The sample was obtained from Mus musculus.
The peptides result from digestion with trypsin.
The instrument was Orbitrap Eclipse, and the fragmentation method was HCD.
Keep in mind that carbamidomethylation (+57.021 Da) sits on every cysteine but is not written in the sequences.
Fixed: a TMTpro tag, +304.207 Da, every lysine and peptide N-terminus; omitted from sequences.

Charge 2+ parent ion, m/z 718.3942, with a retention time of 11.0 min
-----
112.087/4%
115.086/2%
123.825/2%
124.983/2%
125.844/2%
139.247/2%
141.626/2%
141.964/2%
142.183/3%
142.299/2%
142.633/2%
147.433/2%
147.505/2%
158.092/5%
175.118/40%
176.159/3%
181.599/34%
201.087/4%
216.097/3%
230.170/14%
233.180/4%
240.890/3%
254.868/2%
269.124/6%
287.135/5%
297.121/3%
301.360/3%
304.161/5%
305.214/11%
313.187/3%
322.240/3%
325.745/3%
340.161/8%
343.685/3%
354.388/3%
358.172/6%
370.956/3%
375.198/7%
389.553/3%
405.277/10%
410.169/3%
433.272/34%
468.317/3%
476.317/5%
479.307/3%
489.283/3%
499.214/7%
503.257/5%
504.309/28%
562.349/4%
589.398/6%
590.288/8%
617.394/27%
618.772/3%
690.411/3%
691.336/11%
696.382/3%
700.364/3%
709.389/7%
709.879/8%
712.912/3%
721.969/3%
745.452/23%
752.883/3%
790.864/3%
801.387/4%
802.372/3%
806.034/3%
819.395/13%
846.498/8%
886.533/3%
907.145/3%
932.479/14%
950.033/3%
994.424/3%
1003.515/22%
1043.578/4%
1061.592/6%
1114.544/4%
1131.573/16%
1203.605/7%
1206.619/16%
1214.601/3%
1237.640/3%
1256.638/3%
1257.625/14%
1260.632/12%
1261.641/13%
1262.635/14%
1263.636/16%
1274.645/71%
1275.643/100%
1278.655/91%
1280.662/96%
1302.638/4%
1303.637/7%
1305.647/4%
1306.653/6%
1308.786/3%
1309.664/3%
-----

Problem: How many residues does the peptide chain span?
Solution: 10 residues long.

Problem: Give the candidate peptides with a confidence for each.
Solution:
- QALQTSQAER 0.99

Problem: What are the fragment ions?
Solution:
  175.118 y1
  433.272 b1
  504.309 b2
  617.394 b3
  745.452 b4
  1003.515 y9
  932.479 y8
  819.395 y7
  691.336 y6
  305.214 cleaved tag
  405.277 a1
  709.879 prec-NH3++
  590.288 y5
  846.498 b5
  375.198 y3
  709.389 prec-H2O++
  589.398 a3
  1061.592 b7
  358.172 y3-NH3
  287.135 y2-NH3
  158.092 y1-NH3
  503.257 y4
  304.161 y2
  476.317 a2
  112.087 imm. R-NH3
  1043.578 b7-H2O
  801.387 y7-H2O
  802.372 y7-NH3
  313.187 internal ALQ

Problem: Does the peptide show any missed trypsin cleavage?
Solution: None.

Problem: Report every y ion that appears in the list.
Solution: y1, y2, y3, y4, y5, y6, y7, y8 and y9.

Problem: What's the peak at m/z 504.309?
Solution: Peak at m/z 504.309, assigned b2: the first 2 residues (QA), charge 1+.

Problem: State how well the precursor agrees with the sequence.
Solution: The deviation from the calculated m/z of 718.3948 is -0.9 ppm.